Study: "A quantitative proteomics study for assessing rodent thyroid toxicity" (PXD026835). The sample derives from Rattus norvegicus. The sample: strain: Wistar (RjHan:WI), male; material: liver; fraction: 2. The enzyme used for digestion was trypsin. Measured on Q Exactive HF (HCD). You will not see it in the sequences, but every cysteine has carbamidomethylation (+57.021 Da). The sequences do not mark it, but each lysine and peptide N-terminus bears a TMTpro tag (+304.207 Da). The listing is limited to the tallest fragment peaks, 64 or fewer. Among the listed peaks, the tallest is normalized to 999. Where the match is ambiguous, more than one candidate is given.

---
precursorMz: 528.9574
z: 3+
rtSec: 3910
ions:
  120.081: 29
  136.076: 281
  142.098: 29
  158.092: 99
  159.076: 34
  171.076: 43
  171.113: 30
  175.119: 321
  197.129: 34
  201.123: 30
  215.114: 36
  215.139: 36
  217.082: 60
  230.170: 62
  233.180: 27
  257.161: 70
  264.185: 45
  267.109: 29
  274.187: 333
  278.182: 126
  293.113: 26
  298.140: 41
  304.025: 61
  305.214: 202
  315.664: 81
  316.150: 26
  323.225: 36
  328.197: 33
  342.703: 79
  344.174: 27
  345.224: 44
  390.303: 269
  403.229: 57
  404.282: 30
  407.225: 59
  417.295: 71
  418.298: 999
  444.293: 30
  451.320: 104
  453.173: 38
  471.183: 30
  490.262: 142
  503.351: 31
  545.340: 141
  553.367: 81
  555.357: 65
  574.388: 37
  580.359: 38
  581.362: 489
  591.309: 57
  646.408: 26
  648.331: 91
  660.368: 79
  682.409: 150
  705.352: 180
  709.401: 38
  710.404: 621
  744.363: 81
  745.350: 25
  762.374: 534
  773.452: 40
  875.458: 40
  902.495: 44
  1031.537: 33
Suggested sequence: LYEIGGGTSEVR
Confidence: 99%
Molecular formula: C63[13C]7H114N16[15N]2O23
Calculated mass: 1583.8480 Da
Mass error: +1.5 ppm
Explained intensity: 76%
Cleavages seen: 11 of 11
Precursor neutral mass: 1583.850 Da
Assignments:
b1: 418.298
b3: 710.404
y8: 762.374
b2: 581.362
y2: 274.187
y1: 175.119
imm(Y): 136.076
a1: 390.303
intact tag: 305.214
y7: 705.352
a3: 682.409
y4: 490.262
y1-NH3: 158.092
y6: 648.331
y8-H2O: 744.363
y6-H2O++: 315.664
a2: 553.367
y2-NH3: 257.161
int SE: 217.082
y5: 591.309
y3: 403.229
int SEV-H2O: 298.140
y9: 875.458
int GT: 159.076
int IG: 171.113
y7-H2O++: 344.174
int YE: 293.113
int SEV: 316.150
y8-NH3: 745.350